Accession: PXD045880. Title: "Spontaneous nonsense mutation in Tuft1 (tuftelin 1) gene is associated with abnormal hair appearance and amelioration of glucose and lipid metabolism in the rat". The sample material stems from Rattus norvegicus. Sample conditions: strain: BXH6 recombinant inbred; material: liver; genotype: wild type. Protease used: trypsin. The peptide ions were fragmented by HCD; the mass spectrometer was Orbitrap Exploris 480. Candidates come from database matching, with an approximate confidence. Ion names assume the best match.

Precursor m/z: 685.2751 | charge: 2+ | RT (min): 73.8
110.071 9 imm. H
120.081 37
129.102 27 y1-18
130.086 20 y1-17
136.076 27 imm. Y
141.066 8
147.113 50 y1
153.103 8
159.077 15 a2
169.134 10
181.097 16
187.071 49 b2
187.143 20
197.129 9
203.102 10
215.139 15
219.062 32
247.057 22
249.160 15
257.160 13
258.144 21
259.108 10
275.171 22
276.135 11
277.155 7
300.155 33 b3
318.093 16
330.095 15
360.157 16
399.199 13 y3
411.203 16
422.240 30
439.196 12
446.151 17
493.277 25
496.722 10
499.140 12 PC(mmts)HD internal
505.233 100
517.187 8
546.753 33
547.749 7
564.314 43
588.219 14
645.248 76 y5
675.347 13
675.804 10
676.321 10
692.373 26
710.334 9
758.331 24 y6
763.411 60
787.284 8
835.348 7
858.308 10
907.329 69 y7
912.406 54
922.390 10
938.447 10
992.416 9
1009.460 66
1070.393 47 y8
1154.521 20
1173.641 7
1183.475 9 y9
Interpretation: GELYC(mmts)LPC(mmts)HDK
Match confidence: firm
Molecular formula: C57H88N14O17S4
Calculated monoisotopic mass: 1368.5335 Da
Precursor error: +1.6 ppm
Bond coverage: 7 of 10
Neutral mass: 1368.536 Da
Order not shown by the fragments: G1-E2, P7-C8, H9-D10